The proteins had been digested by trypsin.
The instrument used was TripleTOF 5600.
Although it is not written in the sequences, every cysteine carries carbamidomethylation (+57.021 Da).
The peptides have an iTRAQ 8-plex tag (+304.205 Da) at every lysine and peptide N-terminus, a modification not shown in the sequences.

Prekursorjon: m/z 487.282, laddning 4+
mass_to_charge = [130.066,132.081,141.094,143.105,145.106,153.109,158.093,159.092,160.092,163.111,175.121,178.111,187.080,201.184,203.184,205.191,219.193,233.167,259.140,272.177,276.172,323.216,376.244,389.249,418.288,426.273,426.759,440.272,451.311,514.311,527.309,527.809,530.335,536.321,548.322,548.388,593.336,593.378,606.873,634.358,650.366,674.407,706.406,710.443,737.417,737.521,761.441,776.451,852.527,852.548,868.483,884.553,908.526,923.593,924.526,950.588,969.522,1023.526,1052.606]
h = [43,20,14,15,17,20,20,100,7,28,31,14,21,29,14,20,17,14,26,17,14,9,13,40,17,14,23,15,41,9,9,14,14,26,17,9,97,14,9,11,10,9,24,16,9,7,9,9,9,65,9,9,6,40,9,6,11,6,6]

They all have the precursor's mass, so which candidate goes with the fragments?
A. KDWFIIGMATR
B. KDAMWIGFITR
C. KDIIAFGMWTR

(B)
Looking at matched b and y ions, we get 6 for A, 10 for B and 4 for C.

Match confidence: confident
Marked peaks:
mz,ion
159.092,imm(W)
593.336,y5
852.548,b2
389.249,y3
923.593,b3
175.121,y1
259.140,y2-17
536.321,y4
158.093,y1-17
276.172,y2
527.809,b4^2+
737.521,b1
1023.526,y8